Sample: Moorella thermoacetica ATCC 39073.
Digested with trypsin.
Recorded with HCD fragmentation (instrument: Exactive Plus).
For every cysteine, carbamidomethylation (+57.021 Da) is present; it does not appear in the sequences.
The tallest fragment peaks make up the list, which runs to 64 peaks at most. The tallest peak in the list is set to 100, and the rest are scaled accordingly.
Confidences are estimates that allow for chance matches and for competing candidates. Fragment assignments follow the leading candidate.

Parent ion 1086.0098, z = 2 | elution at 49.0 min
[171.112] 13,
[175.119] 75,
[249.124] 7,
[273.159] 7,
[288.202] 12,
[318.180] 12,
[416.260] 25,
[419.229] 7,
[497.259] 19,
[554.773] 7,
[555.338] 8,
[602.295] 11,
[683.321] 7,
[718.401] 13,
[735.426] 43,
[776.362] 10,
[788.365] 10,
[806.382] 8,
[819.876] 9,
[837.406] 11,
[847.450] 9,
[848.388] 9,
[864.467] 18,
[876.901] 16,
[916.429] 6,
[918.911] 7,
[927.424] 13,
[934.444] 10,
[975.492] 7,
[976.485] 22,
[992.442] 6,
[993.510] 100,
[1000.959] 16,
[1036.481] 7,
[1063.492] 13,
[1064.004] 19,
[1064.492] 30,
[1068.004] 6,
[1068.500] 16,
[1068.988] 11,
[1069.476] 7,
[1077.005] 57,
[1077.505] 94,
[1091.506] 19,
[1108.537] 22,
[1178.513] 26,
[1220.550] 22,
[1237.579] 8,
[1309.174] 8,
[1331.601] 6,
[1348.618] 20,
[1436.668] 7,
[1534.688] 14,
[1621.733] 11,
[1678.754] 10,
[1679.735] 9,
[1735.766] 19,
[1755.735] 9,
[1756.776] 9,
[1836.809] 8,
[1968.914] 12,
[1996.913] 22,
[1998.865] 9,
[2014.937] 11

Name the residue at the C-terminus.
Arginine, i.e. R.

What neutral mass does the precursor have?
A neutral mass of 2170.005 Da follows from (m/z − 1.00728) × 2.

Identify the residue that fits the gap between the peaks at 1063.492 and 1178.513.
Taking the difference yields 115.021, in agreement with aspartate (D), residue mass 115.027.

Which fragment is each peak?
b2 = 171.112 | y1 = 175.119 | int(FT) = 249.124 | y2 = 288.202 | b3 = 318.180 | y3 = 416.260 | b4 = 419.229 | y4-NH3 = 555.338 | b7-H2O = 602.295 | y10++ = 683.321 | y5-NH3 = 718.401 | y5 = 735.426 | y11++ = 776.362 | b8-H2O = 788.365 | b8 = 806.382 | y12++ = 819.876 | y6-NH3 = 847.450 | y13++ = 848.388 | y6 = 864.467 | y14++ = 876.901 | b9-H2O = 916.429 | y15-NH3++ = 918.911 | y15++ = 927.424 | b9 = 934.444 | y7-H2O = 975.492 | y7-NH3 = 976.485 | y16-NH3++ = 992.442 | y7 = 993.510 | y16++ = 1000.959 | y17++ = 1036.481 | b10 = 1063.492 | p-H2O++ = 1077.005 | p-NH3++ = 1077.505 | y8-NH3 = 1091.506 | y8 = 1108.537 | b11 = 1178.513 | y9-NH3 = 1220.550 | y9 = 1237.579 | y10-NH3 = 1348.618 | y11-NH3 = 1534.688 | y12-NH3 = 1621.733 | y13-NH3 = 1678.754 | y14-NH3 = 1735.766 | y15-NH3 = 1836.809 | a17 = 1968.914 | b17 = 1996.913

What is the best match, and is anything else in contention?
VAFTGGSWQEDEEYRQLR (confident, 99%)

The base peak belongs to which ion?
The m/z 993.510 peak is y7, meaning the last 7 residues (EEYRQLR), charge 1+.

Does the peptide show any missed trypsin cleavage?
1 (after R15).

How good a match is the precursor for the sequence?
The m/z calculates to 1086.0112, so the error is -1.3 ppm.